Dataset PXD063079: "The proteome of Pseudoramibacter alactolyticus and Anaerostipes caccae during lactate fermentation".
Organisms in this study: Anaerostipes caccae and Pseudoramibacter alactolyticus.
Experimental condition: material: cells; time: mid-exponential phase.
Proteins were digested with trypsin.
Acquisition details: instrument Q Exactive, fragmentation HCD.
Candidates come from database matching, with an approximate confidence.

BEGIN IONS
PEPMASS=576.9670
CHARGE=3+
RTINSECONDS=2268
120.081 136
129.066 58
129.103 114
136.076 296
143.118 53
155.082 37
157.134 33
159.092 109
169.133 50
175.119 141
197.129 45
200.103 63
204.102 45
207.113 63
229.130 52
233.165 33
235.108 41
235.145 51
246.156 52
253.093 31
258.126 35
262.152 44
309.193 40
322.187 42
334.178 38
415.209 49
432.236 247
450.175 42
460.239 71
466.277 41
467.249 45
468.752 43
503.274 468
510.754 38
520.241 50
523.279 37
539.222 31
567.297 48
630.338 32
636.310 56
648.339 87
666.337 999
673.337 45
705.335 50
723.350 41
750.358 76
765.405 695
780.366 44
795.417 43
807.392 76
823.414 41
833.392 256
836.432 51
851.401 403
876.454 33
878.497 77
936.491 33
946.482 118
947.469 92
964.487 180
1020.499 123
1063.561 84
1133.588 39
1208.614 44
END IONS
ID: GAALAHDNTLVYAWAR - high, 99%
Elemental formula: C78H117N23O22
Explained intensity: 73%
Cleavages seen: 14 of 15
Source protein: ABC transporter, substrate-binding protein, family 3 (ANACAC_02902, B0MHE0)
Position in protein: 196-211
Taxon: Anaerostipes caccae
Order taken from the database: L4-A5
Labelled peaks:
mz,ion
175.119,y1
246.156,y2
432.236,y3
503.274,y4
666.337,y5
765.405,y6
878.497,y7
1208.614,y10
673.337,y11++
836.432,y15++
129.066,b2
200.103,b3
636.310,b7
750.358,b8
851.401,b9
964.487,b10
1063.561,b11
229.130,y2-NH3
415.209,y3-NH3
833.392,b9-H2O
946.482,b10-H2O
523.279,b11-H2O++
936.491,a10
207.113,int(YA-CO)
235.108,int(YA)
253.093,int(HD)
258.126,int(AW)
322.187,int(LAH)
334.178,int(VYA)
136.076,immonium Y
159.092,immonium W